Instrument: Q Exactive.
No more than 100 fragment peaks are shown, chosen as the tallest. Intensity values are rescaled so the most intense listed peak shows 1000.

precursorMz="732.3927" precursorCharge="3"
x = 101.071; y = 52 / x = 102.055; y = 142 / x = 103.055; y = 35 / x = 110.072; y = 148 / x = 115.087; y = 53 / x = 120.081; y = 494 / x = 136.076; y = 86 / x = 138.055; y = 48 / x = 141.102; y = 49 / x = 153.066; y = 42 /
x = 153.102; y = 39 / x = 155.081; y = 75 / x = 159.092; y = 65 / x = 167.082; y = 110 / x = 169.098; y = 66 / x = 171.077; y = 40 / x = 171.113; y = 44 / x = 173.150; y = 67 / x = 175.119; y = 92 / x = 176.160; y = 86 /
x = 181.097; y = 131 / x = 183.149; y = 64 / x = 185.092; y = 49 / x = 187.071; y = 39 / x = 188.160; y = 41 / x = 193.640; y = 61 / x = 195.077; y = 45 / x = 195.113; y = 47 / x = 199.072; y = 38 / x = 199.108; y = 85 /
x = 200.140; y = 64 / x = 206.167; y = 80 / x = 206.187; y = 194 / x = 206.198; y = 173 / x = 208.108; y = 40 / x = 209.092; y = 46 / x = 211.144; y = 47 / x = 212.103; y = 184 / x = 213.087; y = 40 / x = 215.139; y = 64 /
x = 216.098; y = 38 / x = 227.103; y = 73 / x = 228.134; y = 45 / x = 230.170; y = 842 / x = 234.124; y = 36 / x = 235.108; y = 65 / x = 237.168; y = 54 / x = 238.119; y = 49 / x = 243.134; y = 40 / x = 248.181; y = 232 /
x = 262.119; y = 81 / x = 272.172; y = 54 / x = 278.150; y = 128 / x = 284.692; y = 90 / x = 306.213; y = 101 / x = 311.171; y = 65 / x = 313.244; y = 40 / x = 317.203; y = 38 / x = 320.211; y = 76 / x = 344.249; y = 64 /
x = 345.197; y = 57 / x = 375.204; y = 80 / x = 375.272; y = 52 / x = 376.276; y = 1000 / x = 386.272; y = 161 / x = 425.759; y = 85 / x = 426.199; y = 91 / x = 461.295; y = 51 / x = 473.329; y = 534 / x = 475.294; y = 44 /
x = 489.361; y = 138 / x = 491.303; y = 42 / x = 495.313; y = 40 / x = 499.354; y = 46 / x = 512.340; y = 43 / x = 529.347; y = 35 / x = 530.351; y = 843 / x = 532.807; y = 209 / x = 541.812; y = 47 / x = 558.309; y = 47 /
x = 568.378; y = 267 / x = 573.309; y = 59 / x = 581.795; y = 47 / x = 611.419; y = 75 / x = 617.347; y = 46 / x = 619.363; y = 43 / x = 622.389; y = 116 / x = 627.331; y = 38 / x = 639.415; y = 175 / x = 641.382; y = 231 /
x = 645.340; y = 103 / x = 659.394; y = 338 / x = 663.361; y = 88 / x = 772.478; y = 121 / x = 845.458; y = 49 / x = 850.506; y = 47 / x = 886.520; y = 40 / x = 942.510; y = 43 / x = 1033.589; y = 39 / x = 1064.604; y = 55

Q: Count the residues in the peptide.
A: 15 residues long.

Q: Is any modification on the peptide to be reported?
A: Yes. Mods: a TMT 6/10/11-plex tag on the N-terminus, phosphorylation on S3 and a TMT 6/10/11-plex tag on K15.

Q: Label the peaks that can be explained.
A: 376.276 [y1] | 473.329 [y2] | 237.168 [y2++] | 530.351 [y3] | 659.394 [y4] | 772.478 [y5] | 886.520 [y6] | 1033.589 [y7] | 386.272 [b1] | 193.640 [b1++] | 499.354 [b2] | 581.795 [b8++] | 512.340 [y3-H2O] | 641.382 [y4-H2O] | 568.378 [b3-H3PO4] | 284.692 [b3-H3PO4++] | 639.415 [b4-H3PO4] | 320.211 [b4-H3PO4++] | 850.506 [b6-H3PO4] | 425.759 [b6-H3PO4++] | 475.294 [b7-H3PO4++] | 1064.604 [b8-H3PO4] | 532.807 [b8-H3PO4++] | 663.361 [b10-H3PO4++] | 141.102 [internal-AP-CO] | 155.081 [internal-GP] | 169.098 [internal-AP] | 187.071 [internal-EG] | 200.140 [internal-NL-CO] | 212.103 [internal-PN] | 215.139 [internal-LE-CO] | 228.134 [internal-NL] | 234.124 [internal-FN-CO] | 243.134 [internal-LE] | 262.119 [internal-FN] | 311.171 [internal-PNV] | 375.204 [internal-FNL] | 426.199 [internal-PNVD] | 102.055 [immonium E] | 120.081 [immonium F] | 230.170 [intact tag]

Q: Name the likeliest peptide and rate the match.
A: {"(+229.16)-RIS(+79.97)APNVDFNLEGPK(+229.16)": 0.99}

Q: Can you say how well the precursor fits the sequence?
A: Error +0.4 ppm vs. calculated m/z 732.3924.

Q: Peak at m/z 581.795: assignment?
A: The ion b8++ gives the peak at m/z 581.795; it corresponds to the first 8 residues (RISAPNVD), charge 2+.